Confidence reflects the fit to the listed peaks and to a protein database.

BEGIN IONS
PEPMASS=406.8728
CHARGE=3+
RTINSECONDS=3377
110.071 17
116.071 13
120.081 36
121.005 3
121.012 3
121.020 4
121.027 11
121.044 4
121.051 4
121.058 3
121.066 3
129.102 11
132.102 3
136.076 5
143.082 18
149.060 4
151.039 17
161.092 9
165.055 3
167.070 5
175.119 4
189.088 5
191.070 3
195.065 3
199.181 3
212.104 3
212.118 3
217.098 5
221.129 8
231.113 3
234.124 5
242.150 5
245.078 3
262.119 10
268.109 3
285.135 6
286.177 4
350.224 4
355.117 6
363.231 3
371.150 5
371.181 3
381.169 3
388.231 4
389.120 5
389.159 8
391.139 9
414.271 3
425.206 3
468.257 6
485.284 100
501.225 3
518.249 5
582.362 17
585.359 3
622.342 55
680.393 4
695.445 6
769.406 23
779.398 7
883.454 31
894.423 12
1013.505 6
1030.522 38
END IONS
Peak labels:
imm H	110.07
imm F	120.08
a2+	161.09
y1+	175.12
b2+	189.09
internal PN	212.10
internal FN-CO	234.12
internal FN	262.12
internal FH	285.14
y3+	388.23
y4-NH3+	468.26
y4+	485.28
y5+	622.34
y6+	769.41
y7+	883.45
y8-NH3+	1013.51
y8+	1030.52
Proposed peptide: STFNFHPNVR [99%]
Modifications: none
Elemental formula: C55H79N17O15
Calculated monoisotopic mass: 1217.5942 Da
Mass error: +2.0 ppm
Share of listed intensity explained: 57%
Backbone bonds with an ion: 7 of 9
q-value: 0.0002
Source protein: U5 small nuclear ribonucleoprotein 200 kDa helicase (SNRNP200, O75643)
Position in protein: 1510-1519
Order not fixed by the main ion series: S1-T2, N8-V9

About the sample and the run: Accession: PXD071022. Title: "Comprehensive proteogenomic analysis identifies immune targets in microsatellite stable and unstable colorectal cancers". Organism of origin: Homo sapiens. Conditions of this sample: material: primary tumor tissue (colon); clinical group: colorectal adenocarcinoma; extract: HLA class I peptides (W6/32 immunoprecipitation). Enzyme field: none; sample not digested. The measurements were made on Orbitrap Ascend.